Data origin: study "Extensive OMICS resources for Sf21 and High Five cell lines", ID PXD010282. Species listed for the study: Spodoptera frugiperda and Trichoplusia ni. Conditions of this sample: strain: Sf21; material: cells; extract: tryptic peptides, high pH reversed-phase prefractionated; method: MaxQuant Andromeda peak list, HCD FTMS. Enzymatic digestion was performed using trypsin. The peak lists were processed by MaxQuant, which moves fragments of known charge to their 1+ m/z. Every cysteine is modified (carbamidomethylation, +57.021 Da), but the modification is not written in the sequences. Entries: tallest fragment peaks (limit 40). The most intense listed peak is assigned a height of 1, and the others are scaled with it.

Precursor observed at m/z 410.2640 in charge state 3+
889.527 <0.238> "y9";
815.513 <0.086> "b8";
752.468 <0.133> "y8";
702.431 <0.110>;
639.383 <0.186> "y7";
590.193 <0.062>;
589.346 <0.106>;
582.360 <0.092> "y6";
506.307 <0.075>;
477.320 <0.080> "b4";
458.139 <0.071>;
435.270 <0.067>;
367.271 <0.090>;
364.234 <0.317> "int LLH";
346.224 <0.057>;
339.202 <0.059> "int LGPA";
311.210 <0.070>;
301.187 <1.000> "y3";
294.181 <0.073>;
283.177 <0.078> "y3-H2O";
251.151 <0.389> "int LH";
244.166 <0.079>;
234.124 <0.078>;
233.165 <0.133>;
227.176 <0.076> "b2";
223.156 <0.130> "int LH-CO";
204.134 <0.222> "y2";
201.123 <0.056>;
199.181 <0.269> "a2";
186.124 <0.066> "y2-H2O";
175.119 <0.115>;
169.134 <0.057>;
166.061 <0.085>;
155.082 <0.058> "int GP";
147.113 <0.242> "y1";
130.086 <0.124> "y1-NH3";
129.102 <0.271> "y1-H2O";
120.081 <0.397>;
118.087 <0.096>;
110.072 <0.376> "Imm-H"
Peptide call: ILLHLGPALPGK 50%; IILHLGPALPGK 50%
Measured neutral mass: 1227.770 Da